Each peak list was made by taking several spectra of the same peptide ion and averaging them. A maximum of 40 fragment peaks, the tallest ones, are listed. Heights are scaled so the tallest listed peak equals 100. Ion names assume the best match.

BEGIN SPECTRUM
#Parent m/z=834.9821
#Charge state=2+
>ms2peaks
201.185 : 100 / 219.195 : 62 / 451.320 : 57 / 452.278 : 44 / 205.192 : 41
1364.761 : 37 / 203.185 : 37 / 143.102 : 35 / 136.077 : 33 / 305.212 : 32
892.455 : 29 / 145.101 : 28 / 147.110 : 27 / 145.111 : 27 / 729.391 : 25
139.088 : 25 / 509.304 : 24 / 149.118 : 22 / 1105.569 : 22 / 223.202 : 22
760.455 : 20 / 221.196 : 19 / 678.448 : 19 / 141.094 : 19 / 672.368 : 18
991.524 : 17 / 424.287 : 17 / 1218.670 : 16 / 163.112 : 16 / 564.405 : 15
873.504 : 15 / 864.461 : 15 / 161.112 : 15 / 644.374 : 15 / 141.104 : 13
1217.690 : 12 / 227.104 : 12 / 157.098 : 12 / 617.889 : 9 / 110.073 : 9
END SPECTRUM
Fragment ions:
m/z 451.320: y1 +K[+304.2054]
m/z 564.405: y2 +L
m/z 678.448: y3 +N
m/z 1217.690: y8
m/z 452.278: b1 +[+304.2054]-F
m/z 509.304: b2 +G
m/z 672.368: b3 +Y
m/z 729.391: b4 +G
m/z 892.455: b5 +Y
m/z 991.524: b6 +V
m/z 1105.569: b7 +N
m/z 424.287: a1
m/z 644.374: a3
m/z 864.461: a5
m/z 136.077: immonium Y
m/z 305.212: intact tag
Proposed sequence: [+304.2054]-FGYGYVNLK[+304.2054]
Match probability: 99%
Modified residues: an iTRAQ 8-plex tag on the N-terminus and an iTRAQ 8-plex tag on K9 | Molecular formula: C66[13C]14H121N17[15N]2O19 | Calculated mass: 1667.9497 Da | Explained intensity: 38% | Bond coverage: 8 of 8 | Organism: Escherichia coli

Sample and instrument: The sample was sourced from Escherichia coli. MS2 fragmentation method: HCD.